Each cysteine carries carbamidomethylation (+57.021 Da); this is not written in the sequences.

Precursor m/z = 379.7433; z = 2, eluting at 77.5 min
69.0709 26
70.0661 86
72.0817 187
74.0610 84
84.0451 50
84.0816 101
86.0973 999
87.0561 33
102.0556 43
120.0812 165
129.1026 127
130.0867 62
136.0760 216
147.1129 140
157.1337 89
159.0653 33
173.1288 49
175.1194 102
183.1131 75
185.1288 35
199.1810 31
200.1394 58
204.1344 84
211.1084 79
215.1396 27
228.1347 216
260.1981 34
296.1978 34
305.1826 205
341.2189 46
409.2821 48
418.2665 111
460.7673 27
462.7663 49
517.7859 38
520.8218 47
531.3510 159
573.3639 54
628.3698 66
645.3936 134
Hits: {"LNLLTGK": 0.99}
Modifications: none; Backbone bonds with an ion: 6 of 6; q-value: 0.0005; Observed mass: 757.472 Da
Fragment annotation: 86.10 -> immonium L/I | 228.13 -> b2 | 305.18 -> y3 | 531.35 -> y5 | 147.11 -> y1 | 645.39 -> y6 | 129.10 -> y1-H2O | 418.27 -> y4 | 84.08 -> immonium K-NH3 | 204.13 -> y2 | 74.06 -> immonium T | 211.11 -> b2-NH3 | 628.37 -> y6-NH3 | 130.09 -> y1-NH3 | 200.14 -> a2 | 341.22 -> b3 | 87.06 -> immonium N | 215.14 -> internal LT

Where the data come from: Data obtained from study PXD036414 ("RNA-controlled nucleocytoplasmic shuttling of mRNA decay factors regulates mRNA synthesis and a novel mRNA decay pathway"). The material is from Saccharomyces cerevisiae. The sample: treatment: anti-FLAG pull-down (bait Xrn1-FLAG); extract: SDS-PAGE in-gel tryptic digest. Digestion: trypsin. Instrument and fragmentation method: Q Exactive, HCD.